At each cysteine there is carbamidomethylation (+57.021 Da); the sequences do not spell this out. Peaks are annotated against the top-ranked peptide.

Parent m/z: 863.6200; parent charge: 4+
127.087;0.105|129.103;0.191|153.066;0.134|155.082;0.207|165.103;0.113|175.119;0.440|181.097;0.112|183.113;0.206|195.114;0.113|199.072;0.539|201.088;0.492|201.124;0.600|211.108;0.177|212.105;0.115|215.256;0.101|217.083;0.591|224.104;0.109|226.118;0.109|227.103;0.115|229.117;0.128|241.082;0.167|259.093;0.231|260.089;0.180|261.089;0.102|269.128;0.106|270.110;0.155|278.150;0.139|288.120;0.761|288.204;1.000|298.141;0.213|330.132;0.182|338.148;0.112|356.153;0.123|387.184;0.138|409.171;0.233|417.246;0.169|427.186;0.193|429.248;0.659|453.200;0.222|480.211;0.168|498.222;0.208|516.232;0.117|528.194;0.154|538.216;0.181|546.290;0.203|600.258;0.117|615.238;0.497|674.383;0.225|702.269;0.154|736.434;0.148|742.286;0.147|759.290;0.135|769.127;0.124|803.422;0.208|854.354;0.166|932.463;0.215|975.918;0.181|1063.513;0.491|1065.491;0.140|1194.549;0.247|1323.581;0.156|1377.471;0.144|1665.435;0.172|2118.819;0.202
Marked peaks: y1 +R (175.119); y2 +I (288.204); y3 +E (417.246); y4 +E (546.290); y5 +K (674.383); y6 +E (803.422); y7 +E (932.463); y8 +M (1063.513); y9 +M (1194.549); y10 +E (1323.581); y16²⁺ (975.918); b2 +EV (229.117); b5 +SEA (516.232); y14-NH3²⁺ (854.354); b2-H2O (211.108); b3-H2O (298.141); b4-H2O (427.186); b5-H2O (498.222); a2 (201.124); internal-PGG (212.105); internal-SGD (260.089); internal-SEA-H2O (270.110); internal-SEA (288.120); internal-EAE (330.132); internal-PPEE (453.200)
Assignment: EVSEAEPGGGSSGDSGPPEESGQEMMEEKEEIR isolated at M+1, probability 90%
Mods: none | Elemental formula: C137H216N38O62S2 | Calculated mass: 3449.4359 Da | Intensity explained: 47% | Source protein: Eukaryotic peptide chain release factor GTP-binding subunit ERF3B (GSPT2, Q8IYD1) | Protein positions: 155-187 | Taxon: Homo sapiens | Precursor neutral mass: 3450.451 Da (M+1 peak) | Residues the ladder does not order: E1-V2, S3-A5, E6-P17, P18-Q23

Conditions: Organism of origin: Homo sapiens. The protein sample was treated with trypsin for digestion. Ion dissociation was performed by HCD.